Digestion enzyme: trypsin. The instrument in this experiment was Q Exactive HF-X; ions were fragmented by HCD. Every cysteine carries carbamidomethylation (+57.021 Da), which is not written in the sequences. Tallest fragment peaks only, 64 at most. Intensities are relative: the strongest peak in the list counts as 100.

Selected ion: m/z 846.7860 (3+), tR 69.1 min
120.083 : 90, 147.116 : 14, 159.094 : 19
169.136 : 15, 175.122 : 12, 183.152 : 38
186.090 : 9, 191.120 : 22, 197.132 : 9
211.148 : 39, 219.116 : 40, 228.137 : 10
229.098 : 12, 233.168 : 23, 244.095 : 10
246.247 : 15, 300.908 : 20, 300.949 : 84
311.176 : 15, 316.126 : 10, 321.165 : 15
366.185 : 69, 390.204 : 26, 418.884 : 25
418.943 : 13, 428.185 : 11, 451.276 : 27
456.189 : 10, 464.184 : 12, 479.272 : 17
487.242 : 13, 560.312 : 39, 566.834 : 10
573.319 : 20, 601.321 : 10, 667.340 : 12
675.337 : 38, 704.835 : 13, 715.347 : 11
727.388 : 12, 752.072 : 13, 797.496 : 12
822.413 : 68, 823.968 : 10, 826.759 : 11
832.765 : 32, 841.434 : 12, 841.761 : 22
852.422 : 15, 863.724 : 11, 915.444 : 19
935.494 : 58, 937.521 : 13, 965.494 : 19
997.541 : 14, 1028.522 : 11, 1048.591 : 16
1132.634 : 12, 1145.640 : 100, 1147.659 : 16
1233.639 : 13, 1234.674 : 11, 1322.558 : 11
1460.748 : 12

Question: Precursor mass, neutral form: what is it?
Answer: 2537.336 Da, calculated as (m/z − 1.00728) × 3.

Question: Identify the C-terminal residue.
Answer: K, lysine.

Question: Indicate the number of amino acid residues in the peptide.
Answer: Residues: 23.

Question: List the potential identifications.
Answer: FAFIGMGQILNNSPILFDGINEK
Conf.: 0.99
Other candidates: none found

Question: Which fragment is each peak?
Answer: imm(F) 120.083, y1 147.116, int. PI-CO 183.152, int. GQ 186.090, a2 191.120, int. PI 211.148, b2 219.116, int. LN 228.137, int. NN 229.098, int. NE 244.095, b3 366.185, y3 390.204, a4 451.276, b4 479.272, y5 560.312, y10²⁺ 573.319, b6 667.340, y6 675.337, y7 822.413, b8 852.422, y8 935.494, b9 965.494, y9 1048.591, y10 1145.640, y13 1460.748

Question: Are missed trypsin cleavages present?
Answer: Zero missed sites.

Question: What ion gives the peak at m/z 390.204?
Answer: m/z 390.204 corresponds to y3, i.e. the last 3 residues (NEK), charge 1+.

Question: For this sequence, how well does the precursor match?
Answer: Error in ppm: +14.7 (calculated m/z 846.7736).